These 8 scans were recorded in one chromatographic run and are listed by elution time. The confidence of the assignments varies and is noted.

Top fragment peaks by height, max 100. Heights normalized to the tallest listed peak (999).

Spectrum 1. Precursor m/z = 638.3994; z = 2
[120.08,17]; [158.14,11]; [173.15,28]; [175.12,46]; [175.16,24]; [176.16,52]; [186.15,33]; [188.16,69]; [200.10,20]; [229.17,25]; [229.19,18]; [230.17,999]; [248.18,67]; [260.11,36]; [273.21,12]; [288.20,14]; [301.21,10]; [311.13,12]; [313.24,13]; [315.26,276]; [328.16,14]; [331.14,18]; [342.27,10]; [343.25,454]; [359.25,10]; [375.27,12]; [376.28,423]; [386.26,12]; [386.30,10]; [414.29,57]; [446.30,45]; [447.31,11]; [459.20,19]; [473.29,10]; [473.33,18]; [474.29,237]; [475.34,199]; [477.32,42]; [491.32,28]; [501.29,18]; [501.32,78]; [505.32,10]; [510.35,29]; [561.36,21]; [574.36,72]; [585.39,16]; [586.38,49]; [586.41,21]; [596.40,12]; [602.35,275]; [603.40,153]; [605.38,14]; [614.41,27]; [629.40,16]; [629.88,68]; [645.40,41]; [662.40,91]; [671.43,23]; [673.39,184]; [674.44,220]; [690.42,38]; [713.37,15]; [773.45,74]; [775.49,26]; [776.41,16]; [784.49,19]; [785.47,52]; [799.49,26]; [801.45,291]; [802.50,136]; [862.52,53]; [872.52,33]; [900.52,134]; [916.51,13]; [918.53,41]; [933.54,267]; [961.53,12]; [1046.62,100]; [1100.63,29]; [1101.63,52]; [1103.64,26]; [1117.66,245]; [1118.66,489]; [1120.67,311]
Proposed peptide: (+229.16)-LMQAQVK(+229.16)
Probability: 95%
Other possibilities: -
Calculated monoisotopic mass: 1274.7786 Da; Precursor error: +4.4 ppm; Taxon: Drosophila melanogaster; Order not shown by the fragments: none
Interpreted peaks: y1 +K(+229.16) (376.28), y2 +V (475.34), y3 +Q (603.40), y4 +A (674.44), y5 +Q (802.50), y6 +M (933.54), b1 +(+229.16)-L (343.25), b2 +M (474.29), b3 +Q (602.35), b4 +A (673.39), b5 +Q (801.45), b6 +V (900.52), y1-NH3 (359.25), y3-H2O (585.39), y3-NH3 (586.38), y5-NH3 (785.47), y6-NH3 (916.51), a1 (315.26), a2 (446.30), a3 (574.36), a4 (645.40), a5 (773.45), a6 (872.52), p-H2O²⁺ (629.40), p-NH3²⁺ (629.88), int QA (200.10), int MQ (260.11), int QAQ (328.16), int MQA (331.14), int MQAQ (459.20), whole tag (230.17)

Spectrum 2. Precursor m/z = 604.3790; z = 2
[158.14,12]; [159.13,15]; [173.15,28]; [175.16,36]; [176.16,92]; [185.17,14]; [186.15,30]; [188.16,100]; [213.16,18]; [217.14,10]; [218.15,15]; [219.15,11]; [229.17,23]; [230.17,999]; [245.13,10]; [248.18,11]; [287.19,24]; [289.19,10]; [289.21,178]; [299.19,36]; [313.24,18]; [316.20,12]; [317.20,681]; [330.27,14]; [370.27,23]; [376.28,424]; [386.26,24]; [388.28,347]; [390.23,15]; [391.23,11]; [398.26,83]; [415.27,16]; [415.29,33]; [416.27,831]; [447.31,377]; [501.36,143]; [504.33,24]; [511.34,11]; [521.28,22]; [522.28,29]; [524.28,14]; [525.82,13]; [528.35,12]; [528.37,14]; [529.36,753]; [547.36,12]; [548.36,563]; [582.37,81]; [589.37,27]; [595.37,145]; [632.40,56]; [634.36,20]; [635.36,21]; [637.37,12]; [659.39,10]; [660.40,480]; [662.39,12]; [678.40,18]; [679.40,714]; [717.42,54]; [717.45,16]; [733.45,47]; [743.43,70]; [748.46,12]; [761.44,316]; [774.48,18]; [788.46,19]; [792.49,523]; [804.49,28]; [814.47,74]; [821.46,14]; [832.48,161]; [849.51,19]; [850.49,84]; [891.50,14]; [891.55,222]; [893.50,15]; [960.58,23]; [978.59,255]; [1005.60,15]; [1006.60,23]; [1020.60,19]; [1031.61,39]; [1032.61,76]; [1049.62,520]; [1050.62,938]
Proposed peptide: (+229.16)-SVIMTAK(+229.16)
Probability: 75%
Other possibilities: (+229.16)-SVLMTAK(+229.16) (20%)
These differ only by I and L, which have the same mass.
Interpreted peaks, taking the likeliest candidate: y1 +K(+229.16) (376.28), y2 +A (447.31), y3 +T (548.36), y4 +M (679.40), y5 +I (792.49), y6 +V (891.55), b1 +(+229.16)-S (317.20), b2 +V (416.27), b3 +I (529.36), b4 +M (660.40), b5 +T (761.44), b6 +A (832.48), y5-H2O (774.48), b2-H2O (398.26), b3-H2O (511.34), b5-H2O (743.43), b6-H2O (814.47), a1 (289.21), a2 (388.28), a3 (501.36), a4 (632.40), a5 (733.45), a6 (804.49), p-H2O²⁺ (595.37), int VI-CO (185.17), int VI (213.16), int IM-CO (217.14), int IM (245.13), whole tag (230.17)

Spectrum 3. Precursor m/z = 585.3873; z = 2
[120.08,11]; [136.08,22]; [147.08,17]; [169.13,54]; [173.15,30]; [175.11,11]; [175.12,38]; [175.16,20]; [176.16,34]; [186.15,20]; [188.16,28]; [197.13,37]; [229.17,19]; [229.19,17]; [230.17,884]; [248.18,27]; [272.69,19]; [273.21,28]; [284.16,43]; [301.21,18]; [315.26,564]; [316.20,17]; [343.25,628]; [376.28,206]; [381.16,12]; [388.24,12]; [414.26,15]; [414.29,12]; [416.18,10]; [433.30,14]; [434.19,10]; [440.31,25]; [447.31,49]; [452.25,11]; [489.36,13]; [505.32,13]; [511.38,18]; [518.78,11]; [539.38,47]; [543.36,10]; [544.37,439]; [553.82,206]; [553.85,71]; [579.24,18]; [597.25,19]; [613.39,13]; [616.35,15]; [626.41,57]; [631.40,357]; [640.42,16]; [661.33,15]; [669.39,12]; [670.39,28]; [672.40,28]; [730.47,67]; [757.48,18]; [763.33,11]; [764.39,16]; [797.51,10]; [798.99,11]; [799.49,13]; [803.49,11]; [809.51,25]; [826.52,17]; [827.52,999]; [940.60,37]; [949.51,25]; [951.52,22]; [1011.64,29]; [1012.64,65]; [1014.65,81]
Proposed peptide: (+229.16)-IPVSPAK(+229.16)
Probability: 95%
Other possibilities: -
Calculated monoisotopic mass: 1168.7585 Da; Precursor error: +1.3 ppm; Taxon: Drosophila melanogaster; Order not shown by the fragments: none
Interpreted peaks: y1 +K(+229.16) (376.28), y2 +A (447.31), y3 +P (544.37), y4 +S (631.40), y4²⁺ (316.20), y5 +V (730.47), y6 +P (827.52), y6²⁺ (414.26), b1 +(+229.16)-I (343.25), b2 +P (440.31), b3 +V (539.38), b4 +S (626.41), y4-H2O (613.39), y6-H2O (809.51), a1 (315.26), a3 (511.38), int PV-CO (169.13), int PV (197.13), int PVS (284.16), int PVSPA (452.25), whole tag (230.17)

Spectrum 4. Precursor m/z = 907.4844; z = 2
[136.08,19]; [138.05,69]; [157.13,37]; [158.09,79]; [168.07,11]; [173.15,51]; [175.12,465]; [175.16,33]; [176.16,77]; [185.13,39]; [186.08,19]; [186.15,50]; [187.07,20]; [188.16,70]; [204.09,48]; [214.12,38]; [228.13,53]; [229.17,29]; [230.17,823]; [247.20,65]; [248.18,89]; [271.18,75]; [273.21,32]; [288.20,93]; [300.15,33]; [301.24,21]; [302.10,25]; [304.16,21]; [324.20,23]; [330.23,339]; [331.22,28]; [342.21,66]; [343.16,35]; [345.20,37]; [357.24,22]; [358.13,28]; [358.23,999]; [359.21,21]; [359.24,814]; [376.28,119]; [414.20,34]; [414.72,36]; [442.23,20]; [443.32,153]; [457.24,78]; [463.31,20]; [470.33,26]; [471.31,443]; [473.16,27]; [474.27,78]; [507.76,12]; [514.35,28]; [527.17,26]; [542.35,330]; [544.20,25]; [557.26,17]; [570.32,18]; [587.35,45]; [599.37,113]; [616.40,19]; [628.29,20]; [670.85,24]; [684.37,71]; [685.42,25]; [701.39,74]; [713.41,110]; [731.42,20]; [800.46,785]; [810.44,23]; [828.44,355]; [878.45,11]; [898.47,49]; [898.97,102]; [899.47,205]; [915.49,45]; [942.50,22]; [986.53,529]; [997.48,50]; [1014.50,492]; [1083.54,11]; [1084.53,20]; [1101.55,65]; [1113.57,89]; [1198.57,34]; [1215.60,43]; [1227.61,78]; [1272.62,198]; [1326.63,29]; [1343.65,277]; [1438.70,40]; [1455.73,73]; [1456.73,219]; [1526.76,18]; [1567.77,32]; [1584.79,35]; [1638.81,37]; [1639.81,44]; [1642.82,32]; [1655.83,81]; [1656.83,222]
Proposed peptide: (+229.16)-QIAGNDADVNLDALR
Probability: 99%
Other possibilities: -
Calculated monoisotopic mass: 1812.9533 Da; Precursor error: +0.5 ppm; Order not shown by the fragments: none
Interpreted peaks: y1 +R (175.12), y2 +L (288.20), y3 +A (359.24), y4 +D (474.27), y5 +L (587.35), y6 +N (701.39), y7 +V (800.46), y8 +D (915.49), y9 +A (986.53), y10 +D (1101.55), y11 +N (1215.60), y12 +G (1272.62), y13 +A (1343.65), y14 +I (1456.73), b1 +(+229.16)-Q (358.23), b2 +I (471.31), b3 +A (542.35), b4 +G (599.37), b5 +N (713.41), b6 +D (828.44), b7 +A (899.47), b8 +D (1014.50), b9 +V (1113.57), b10 +N (1227.61), b12 +LD (1455.73), b13 +A (1526.76), y1-NH3 (158.09), y2-NH3 (271.18), y3-NH3 (342.21), y4-NH3 (457.24), y5-NH3 (570.32), y6-NH3 (684.37), y10-H2O (1083.54), y10-NH3 (1084.53), y11-NH3 (1198.57), y12-NH3²⁺ (628.29), y13-NH3 (1326.63), b8-NH3 (997.48), b12-NH3 (1438.70), a1 (330.23), a2 (443.32), a3 (514.35), a5 (685.42), p-H2O²⁺ (898.47), p-NH3²⁺ (898.97), int IA-CO (157.13), int IA (185.13), int DA (187.07), int VN (214.12), int NL (228.13), int LDA (300.15), int DAD (302.10), int NLD (343.16), int AGND (358.13), int NLDA (414.20), int DVNL (442.23), whole tag (230.17)

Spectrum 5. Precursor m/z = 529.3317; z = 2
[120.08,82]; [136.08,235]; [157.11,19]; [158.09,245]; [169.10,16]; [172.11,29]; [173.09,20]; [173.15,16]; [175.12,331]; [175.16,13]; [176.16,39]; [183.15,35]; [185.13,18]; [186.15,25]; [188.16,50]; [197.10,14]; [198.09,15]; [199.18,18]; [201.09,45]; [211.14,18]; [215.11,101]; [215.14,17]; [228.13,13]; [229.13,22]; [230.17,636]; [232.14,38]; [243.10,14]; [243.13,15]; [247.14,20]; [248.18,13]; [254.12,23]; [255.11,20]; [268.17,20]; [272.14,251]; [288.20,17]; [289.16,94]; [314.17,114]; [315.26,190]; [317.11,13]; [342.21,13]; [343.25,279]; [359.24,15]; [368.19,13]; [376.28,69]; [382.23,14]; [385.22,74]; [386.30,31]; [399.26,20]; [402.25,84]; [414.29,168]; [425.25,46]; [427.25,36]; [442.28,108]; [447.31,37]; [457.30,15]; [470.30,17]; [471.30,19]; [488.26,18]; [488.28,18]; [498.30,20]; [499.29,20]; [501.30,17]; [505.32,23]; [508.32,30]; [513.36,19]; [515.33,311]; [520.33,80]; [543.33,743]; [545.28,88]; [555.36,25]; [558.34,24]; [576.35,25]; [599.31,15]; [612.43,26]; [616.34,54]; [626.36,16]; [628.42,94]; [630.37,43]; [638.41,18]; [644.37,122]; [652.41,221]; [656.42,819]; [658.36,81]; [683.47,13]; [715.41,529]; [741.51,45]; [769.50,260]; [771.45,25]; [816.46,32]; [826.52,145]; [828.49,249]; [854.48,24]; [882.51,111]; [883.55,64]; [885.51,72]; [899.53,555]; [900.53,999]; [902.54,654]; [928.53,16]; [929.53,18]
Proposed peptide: (+229.16)-LAELIGGR
Probability: 98%
Other possibilities: -
Calculated monoisotopic mass: 1056.6494 Da; Precursor error: -0.6 ppm; Taxon: Drosophila melanogaster; Order not shown by the fragments: none
Interpreted peaks: y1 +R (175.12), y2 +G (232.14), y3 +G (289.16), y4 +I (402.25), y5 +L (515.33), y6 +E (644.37), y7 +A (715.41), b1 +(+229.16)-L (343.25), b2 +A (414.29), b3 +E (543.33), b4 +L (656.42), b5 +I (769.50), b6 +G (826.52), b7 +G (883.55), y1-H2O (157.11), y1-NH3 (158.09), y2-NH3 (215.11), y3-NH3 (272.14), y4-NH3 (385.22), y5-NH3 (498.30), y6-H2O (626.36), b4-H2O (638.41), a1 (315.26), a2 (386.30), a4 (628.42), a5 (741.51), p-H2O²⁺ (520.33), int AE-CO (173.09), int AE (201.09), int EL-CO (215.14), int IGG (228.13), int EL (243.13), int AEL (314.17), int AELI (427.25), whole tag (230.17)

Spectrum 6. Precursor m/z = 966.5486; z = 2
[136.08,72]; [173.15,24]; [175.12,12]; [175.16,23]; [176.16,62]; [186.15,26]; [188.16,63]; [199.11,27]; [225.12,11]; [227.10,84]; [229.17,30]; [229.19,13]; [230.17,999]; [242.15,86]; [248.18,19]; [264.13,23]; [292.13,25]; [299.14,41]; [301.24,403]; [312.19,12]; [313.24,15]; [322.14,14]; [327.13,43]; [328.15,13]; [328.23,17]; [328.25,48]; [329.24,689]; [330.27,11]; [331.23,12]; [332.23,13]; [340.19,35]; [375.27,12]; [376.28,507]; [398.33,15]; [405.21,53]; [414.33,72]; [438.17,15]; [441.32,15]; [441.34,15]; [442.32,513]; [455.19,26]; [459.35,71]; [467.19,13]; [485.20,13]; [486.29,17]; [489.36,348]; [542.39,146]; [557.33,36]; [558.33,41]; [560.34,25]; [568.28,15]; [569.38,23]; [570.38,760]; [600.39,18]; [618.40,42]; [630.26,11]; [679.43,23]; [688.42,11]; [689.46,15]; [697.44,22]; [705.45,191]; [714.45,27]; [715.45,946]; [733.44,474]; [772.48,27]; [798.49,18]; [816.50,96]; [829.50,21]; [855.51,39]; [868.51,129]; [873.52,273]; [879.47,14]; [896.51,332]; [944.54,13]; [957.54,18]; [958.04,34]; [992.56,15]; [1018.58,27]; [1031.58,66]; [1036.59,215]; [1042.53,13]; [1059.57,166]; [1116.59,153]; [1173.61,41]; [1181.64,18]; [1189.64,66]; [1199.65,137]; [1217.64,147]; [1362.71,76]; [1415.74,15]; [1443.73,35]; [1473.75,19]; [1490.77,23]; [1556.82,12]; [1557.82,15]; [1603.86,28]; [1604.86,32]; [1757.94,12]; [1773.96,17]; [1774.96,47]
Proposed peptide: (+229.16)-VLQYYYGTPEIK(+229.16)
Probability: 99%
Other possibilities: -
Calculated monoisotopic mass: 1931.0810 Da; Precursor error: +0.9 ppm; Taxon: Drosophila melanogaster; Order not shown by the fragments: none
Interpreted peaks: y1 +K(+229.16) (376.28), y2 +I (489.36), y3 +E (618.40), y4 +P (715.45), y5 +T (816.50), y6 +G (873.52), y7 +Y (1036.59), y8 +Y (1199.65), y9 +Y (1362.71), y10 +Q (1490.77), y11 +L (1603.86), b1 +(+229.16)-V (329.24), b2 +L (442.32), b3 +Q (570.38), b4 +Y (733.44), b5 +Y (896.51), b6 +Y (1059.57), b7 +G (1116.59), b8 +T (1217.64), b10 +PE (1443.73), b11 +I (1556.82), y3-H2O (600.39), y4-H2O (697.44), y5-H2O (798.49), y6-H2O (855.51), y7-H2O (1018.58), y8-H2O (1181.64), y10-NH3 (1473.75), a1 (301.24), a2 (414.33), a3 (542.39), a4 (705.45), a5 (868.51), a6 (1031.58), a8 (1189.64), a10 (1415.74), p-H2O²⁺ (957.54), p-NH3²⁺ (958.04), int TP (199.11), int PE (227.10), int LQ (242.15), int QY-CO (264.13), int QY (292.13), int YY-CO (299.14), int YGT (322.14), int YY (327.13), int TPE (328.15), int PEI (340.19), int LQY (405.21), int QYY (455.19), int YYGT (485.20), int LQYY (568.28), imm. Y (136.08), whole tag (230.17), b11 iso1 (1557.82), y11 iso1 (1604.86)

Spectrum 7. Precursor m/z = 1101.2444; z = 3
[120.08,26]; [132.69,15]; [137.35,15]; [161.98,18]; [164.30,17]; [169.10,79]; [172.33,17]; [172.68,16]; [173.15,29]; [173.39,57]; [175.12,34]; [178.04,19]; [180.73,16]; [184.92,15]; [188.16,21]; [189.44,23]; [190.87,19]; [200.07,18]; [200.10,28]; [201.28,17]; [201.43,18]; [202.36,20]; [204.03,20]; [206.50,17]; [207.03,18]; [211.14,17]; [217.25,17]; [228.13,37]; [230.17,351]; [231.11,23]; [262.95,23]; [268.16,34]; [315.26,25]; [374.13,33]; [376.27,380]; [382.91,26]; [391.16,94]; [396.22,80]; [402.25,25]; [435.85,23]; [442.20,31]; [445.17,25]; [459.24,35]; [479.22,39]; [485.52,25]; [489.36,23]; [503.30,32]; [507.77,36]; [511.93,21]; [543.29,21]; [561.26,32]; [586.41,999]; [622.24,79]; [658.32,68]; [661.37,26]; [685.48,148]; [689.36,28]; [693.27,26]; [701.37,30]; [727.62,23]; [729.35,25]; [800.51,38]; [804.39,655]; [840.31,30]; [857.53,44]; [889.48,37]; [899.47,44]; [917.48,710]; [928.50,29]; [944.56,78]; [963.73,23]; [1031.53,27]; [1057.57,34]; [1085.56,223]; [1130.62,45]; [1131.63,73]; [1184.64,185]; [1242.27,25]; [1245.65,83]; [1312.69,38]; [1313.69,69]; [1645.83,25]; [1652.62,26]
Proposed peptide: (+229.16)-TATGEDLPAVQFDAVAQLDGESGDVPLK(+229.16)
Probability: 99%
Other possibilities: -
Calculated monoisotopic mass: 3300.7131 Da; Precursor error: -0.5 ppm; Taxon: Drosophila melanogaster; Order not shown by the fragments: T1-A2, G4-E5, P8-A9, F12-A14, V15-L18, G20-E21
Interpreted peaks: y1 +K(+229.16) (376.27), y2 +L (489.36), y3 +P (586.41), y4 +V (685.48), y5 +D (800.51), y6 +G (857.53), y7 +S (944.56), y9 +GE (1130.62), y10 +D (1245.65), b2 +(+229.16)-TA (402.25), b3 +T (503.30), b5 +GE (689.36), b6 +D (804.39), b7 +L (917.48), b9 +PA (1085.56), b10 +V (1184.64), b11 +Q (1312.69), b14 +FDA (1645.83), b7-H2O (899.47), a5 (661.37), a7 (889.48), a9 (1057.57), int PA (169.10), int AQ (200.10), int LP (211.14), int VQ (228.13), int PAV (268.16), int QFD (391.16), int PAVQ (396.22), int PAVQF (543.29), int PAVQFD (658.32), imm. F (120.08), whole tag (230.17)

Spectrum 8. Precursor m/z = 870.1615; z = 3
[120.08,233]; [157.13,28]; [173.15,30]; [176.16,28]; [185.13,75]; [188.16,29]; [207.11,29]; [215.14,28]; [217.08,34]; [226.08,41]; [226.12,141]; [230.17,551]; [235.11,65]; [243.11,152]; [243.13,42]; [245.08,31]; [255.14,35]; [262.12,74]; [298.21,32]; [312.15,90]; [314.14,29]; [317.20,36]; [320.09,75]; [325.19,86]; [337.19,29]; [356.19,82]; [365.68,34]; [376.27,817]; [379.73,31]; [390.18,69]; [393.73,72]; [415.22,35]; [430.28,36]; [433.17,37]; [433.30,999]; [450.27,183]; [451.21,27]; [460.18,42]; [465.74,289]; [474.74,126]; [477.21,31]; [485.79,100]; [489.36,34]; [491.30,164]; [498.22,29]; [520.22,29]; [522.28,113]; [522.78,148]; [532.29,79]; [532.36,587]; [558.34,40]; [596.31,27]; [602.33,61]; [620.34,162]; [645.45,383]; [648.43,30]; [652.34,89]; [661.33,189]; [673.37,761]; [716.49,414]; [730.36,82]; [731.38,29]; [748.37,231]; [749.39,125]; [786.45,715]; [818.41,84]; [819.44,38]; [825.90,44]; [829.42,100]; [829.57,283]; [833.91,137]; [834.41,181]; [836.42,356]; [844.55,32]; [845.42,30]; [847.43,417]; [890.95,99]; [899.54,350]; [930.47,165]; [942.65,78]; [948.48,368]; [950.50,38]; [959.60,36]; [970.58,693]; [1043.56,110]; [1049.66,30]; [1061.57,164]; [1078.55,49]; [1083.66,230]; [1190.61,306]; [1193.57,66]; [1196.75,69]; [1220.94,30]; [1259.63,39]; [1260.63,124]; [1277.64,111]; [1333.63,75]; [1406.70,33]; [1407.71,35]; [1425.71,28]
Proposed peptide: (+229.16)-SSQESVTLESFNQLLAIVGK(+229.16)
Probability: 99%
Other possibilities: -
Calculated monoisotopic mass: 2607.4525 Da; Precursor error: +3.9 ppm; Taxon: Drosophila melanogaster; Order not shown by the fragments: S2-Q3, F11-Q13
Interpreted peaks: y1 +K(+229.16) (376.27), y2 +G (433.30), y3 +V (532.36), y4 +I (645.45), y5 +A (716.49), y6 +L (829.57), y7 +L (942.65), b1 +(+229.16)-S (317.20), b3 +SQ (532.29), b4 +E (661.33), b5 +S (748.37), b6 +V (847.43), b7 +T (948.48), b8 +L (1061.57), b9 +E (1190.61), b10 +S (1277.64), b5-H2O (730.36), b6-H2O (829.42), b7-H2O (930.47), b8-H2O (1043.56), b10-H2O (1259.63), b11-H2O (1406.70), a6 (819.44), int LA-CO (157.13), int LA (185.13), int SF-CO (207.11), int TL (215.14), int ES (217.08), int SF (235.11), int NQ (243.11), int LE (243.13), int FN (262.12), int LLA (298.21), int NQL (356.19), int FNQ (390.18), int SFNQ (477.21), imm. F (120.08), whole tag (230.17), b11-H2O iso1 (1407.71)

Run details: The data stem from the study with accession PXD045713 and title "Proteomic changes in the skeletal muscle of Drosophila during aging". In terms of species, the sample is from Drosophila melanogaster. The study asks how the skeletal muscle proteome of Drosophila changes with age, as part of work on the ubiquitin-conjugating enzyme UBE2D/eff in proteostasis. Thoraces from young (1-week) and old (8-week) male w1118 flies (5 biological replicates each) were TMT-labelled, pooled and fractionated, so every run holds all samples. Sample details: run type: fraction series; strain: w1118; material: thorax (skeletal muscle), male; mixed conditions: age 1 week and 8 weeks; fraction: 7. Peptides were generated by digestion with trypsin. The measurements used Orbitrap Fusion as the mass spectrometer and HCD for fragmentation.